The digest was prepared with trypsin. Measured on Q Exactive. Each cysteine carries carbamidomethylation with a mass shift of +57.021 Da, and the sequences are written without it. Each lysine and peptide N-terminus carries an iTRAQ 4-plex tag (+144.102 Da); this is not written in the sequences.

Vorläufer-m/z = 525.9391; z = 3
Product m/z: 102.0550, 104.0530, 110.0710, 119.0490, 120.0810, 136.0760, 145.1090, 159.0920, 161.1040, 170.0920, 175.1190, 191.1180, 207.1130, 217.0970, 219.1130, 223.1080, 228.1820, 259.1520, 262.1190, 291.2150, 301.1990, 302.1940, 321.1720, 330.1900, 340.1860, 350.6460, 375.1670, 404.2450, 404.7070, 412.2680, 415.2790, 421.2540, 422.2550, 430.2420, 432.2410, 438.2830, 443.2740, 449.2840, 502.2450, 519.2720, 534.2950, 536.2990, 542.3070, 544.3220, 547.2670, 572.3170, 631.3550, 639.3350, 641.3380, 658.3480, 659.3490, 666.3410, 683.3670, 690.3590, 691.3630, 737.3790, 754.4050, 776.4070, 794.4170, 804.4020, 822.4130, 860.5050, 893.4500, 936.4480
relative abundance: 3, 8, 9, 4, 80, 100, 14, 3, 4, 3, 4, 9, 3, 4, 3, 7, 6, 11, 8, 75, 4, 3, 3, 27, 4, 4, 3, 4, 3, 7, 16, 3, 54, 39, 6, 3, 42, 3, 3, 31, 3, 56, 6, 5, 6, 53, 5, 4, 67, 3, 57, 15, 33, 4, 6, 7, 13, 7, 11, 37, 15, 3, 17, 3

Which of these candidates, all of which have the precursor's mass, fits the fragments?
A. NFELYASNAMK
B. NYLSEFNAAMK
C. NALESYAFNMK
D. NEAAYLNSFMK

(C)
Matching b and y ions: 3 for A, 3 for B, 12 for C and 3 for D.

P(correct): 99%
Fragment ions: 102.0550 is E immonium, 104.0530 is M immonium, 120.0810 is F immonium, 136.0760 is Y immonium, 145.1090 is tag ion, 191.1180 is int(AF-CO), 219.1130 is int(AF), 259.1520 is b1, 262.1190 is int(FN), 291.2150 is y1, 302.1940 is a2, 330.1900 is b2, 404.2450 is y2-H2O, 415.2790 is a3, 422.2550 is y2, 443.2740 is b3, 519.2720 is y3-NH3, 536.2990 is y3, 544.3220 is a4, 572.3170 is b4, 631.3550 is a5, 641.3380 is b5-H2O, 659.3490 is b5, 666.3410 is y4-NH3, 683.3670 is y4, 737.3790 is y5-NH3, 754.4050 is y5, 794.4170 is a6, 804.4020 is b6-H2O, 822.4130 is b6, 893.4500 is b7